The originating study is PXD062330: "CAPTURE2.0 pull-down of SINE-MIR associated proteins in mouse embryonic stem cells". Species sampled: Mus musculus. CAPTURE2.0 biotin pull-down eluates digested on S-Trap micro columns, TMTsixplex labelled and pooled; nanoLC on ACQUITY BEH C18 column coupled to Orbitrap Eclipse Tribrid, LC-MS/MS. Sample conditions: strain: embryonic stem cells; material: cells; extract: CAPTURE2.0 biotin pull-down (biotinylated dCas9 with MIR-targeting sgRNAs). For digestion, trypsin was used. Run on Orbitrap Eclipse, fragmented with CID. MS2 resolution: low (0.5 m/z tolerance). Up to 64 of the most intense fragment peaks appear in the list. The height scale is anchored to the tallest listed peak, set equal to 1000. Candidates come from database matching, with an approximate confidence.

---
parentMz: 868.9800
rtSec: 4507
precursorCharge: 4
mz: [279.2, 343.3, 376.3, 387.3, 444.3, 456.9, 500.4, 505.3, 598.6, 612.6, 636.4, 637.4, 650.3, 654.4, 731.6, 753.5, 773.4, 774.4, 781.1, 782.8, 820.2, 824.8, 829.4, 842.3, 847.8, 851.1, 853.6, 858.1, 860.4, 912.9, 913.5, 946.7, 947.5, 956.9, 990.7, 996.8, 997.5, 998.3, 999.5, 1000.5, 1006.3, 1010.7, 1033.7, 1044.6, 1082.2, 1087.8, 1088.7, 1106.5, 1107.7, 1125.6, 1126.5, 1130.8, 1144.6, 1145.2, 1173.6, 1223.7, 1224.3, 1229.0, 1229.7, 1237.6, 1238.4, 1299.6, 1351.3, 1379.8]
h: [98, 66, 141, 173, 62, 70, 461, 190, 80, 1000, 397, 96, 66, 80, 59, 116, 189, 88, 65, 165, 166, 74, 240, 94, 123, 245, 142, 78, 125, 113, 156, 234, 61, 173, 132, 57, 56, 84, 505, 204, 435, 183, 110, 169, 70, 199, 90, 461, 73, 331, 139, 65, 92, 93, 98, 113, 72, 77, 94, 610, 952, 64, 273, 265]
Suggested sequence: (+229.16)-LTPLVLK(+229.16)PFGNSVSVYNGEPEHMEK(+229.16) [secure, 99%]
Chemical formula: C150[13C]12H257N34[15N]3O44S
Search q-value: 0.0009
Protein match: Delta(14)-sterol reductase LBR (Lbr, Q3U9G9)
Position in protein: 127-151
Fragment ions: 343.3 (b1); 376.3 (y1); 387.3 (y4++); 444.3 (b2); 500.4 (y6++); 505.3 (y2); 612.6 (b7++ or y14+++); 636.4 (y3); 637.4 (y3 isotope); 654.4 (b4); 753.5 (b5); 773.4 (y4); 774.4 (y4 isotope); 820.2 (b11++); 824.8 (y12++); 913.5 (b13++); 946.7 (b22+++); 956.9 (b14++); 999.5 (y6); 1000.5 (y6 isotope); 1006.3 (b15++); 1010.7 (y23+++); 1044.6 (y24+++); 1087.8 (b16++); 1125.6 (y18++); 1144.6 (b17++); 1173.6 (b18++); 1223.7 (b7); 1237.6 (b19++); 1299.6 (y9)